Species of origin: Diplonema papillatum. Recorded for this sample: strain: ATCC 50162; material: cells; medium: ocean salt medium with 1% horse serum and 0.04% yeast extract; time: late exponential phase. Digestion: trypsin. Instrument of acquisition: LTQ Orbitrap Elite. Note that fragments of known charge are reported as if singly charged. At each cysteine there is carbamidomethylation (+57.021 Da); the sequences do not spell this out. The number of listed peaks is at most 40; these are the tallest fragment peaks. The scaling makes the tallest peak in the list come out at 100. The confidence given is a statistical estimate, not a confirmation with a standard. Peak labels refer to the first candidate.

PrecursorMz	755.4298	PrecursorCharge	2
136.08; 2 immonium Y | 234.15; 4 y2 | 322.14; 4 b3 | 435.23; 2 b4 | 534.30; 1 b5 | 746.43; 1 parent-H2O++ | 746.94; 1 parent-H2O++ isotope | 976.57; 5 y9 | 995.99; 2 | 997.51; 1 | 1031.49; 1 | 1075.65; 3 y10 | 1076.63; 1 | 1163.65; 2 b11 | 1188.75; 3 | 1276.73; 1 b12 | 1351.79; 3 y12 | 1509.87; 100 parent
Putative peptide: SAYLVSDKVTVISK
Certainty: 90%
Elemental formula: C68H116N16O22; Mass error: +0.0 ppm; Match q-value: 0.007; Specificity: one end was not made by the enzyme; Order not shown by the fragments: S1-A2, S6-V11, S13-K14